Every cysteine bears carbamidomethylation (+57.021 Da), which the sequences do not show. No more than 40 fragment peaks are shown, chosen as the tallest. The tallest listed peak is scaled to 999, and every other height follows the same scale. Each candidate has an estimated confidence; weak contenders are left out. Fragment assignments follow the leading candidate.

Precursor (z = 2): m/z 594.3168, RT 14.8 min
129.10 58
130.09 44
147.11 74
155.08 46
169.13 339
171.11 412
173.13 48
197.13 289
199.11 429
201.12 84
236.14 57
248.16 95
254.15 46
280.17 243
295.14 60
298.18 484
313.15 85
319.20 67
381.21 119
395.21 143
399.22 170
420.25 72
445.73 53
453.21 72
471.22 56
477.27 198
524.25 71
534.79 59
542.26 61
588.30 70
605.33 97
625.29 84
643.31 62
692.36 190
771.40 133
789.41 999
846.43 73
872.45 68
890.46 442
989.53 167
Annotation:
147.11 → y1 +K
248.16 → y2 +T
319.20 → y3 +A
420.25 → y4 +T
477.27 → y5 +G
605.33 → y6 +Q
692.36 → y7 +S
789.41 → y8 +P
395.21 → y8++
890.46 → y9 +T
445.73 → y9++
989.53 → y10 +V
199.11 → b2 +TP
298.18 → b3 +V
399.22 → b4 +T
129.10 → y1-H2O
130.09 → y1-NH3
588.30 → y6-NH3
771.40 → y8-H2O
872.45 → y9-H2O
534.79 → y11-H2O++
280.17 → b3-H2O
381.21 → b4-H2O
171.11 → a2
169.13 → internal PV-CO
173.13 → internal VT-CO
197.13 → internal PV
201.12 → internal VT
295.14 → internal PSQ-H2O
313.15 → internal PSQ
471.22 → internal PSQGT
542.26 → internal PSQGTA
Proposed peptide: TPVTPSQGTATK
Match probability: 99%
Modifications: none
Calculated mass: 1186.6194 Da
Mass error: -0.3 ppm
Neutral mass: 1186.619 Da
Residues the ladder does not order: T1-P2

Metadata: Recorded for this sample: run type: standard. Ions fragmented via HCD. Sample: chemically synthesised peptides.